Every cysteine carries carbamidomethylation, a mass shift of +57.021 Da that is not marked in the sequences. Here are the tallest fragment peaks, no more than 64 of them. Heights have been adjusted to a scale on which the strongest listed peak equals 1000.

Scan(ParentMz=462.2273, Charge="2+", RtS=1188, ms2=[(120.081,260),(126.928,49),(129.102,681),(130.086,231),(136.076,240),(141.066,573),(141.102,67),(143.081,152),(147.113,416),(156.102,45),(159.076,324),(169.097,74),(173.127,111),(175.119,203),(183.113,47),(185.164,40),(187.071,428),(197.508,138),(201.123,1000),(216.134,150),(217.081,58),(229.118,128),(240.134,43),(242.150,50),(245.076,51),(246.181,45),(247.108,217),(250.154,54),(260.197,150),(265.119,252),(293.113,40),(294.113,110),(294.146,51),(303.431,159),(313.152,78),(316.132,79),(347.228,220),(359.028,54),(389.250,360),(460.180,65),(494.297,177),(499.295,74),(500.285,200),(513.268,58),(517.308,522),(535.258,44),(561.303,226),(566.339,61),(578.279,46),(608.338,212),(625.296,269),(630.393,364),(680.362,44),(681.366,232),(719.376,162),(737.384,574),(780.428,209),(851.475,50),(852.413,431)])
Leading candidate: ADENFSLK
Probability correct: 99%
Mods: none | Calculated monoisotopic mass: 922.4396 Da | Precursor error: +0.5 ppm | Bonds covered: 7 of 7 | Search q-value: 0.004 | Precursor neutral mass: 922.440 Da
Annotated peaks:
120.081: imm. F
129.102: y(1)-18
130.086: y(1)-17
147.113: y(1)
159.076: a(2)
187.071: b(2)
260.197: y(2)
347.228: y(3)
494.297: y(4)
608.338: y(5)
719.376: y(6)-18
737.384: y(6)
852.413: y(7)

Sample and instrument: Digest: trypsin. Fragmentation used: HCD.